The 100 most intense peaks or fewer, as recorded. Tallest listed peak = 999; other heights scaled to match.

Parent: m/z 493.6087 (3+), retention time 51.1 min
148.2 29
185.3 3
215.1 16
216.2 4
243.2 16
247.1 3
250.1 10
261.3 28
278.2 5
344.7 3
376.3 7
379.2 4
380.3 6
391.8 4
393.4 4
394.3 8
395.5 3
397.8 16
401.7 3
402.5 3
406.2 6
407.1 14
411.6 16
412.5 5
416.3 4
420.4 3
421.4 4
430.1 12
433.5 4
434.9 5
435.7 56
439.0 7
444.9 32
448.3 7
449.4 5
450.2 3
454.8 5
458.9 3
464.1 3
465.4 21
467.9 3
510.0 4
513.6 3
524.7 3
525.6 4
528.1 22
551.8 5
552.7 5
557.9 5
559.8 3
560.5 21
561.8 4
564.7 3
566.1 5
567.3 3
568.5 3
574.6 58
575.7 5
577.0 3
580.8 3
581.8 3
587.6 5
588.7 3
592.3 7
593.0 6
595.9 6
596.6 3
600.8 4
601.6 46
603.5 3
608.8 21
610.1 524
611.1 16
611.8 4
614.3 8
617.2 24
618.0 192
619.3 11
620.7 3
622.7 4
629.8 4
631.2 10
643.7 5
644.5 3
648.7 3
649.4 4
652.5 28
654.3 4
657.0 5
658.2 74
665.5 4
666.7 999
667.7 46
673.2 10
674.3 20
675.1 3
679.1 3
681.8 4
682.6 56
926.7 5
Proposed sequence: NYKKRNFPVAIE, probability 0.99
Elemental formula: C68H107N19O18
Calculated mass: 1477.8041 Da
Intensity explained: 61%
Measured neutral mass: 1477.804 Da
Annotated peaks: 148.2 is y1 | 261.3 is y2 | 574.6 is b9++ | 610.1 is b10++ | 666.7 is b11++ | 444.9 is b11+++

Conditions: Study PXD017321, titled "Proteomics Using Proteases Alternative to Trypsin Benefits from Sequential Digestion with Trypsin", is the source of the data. Sampled organism(s): Schizosaccharomyces pombe OY26. The sample: strain: oy26; material: whole cell lysate; extract: in-gel digest with GluC. The proteins underwent Glu-C digestion. Precursors were fragmented using CID; instrument: LTQ Orbitrap Elite. Low-resolution MS/MS; allow 0.5 m/z on fragment masses.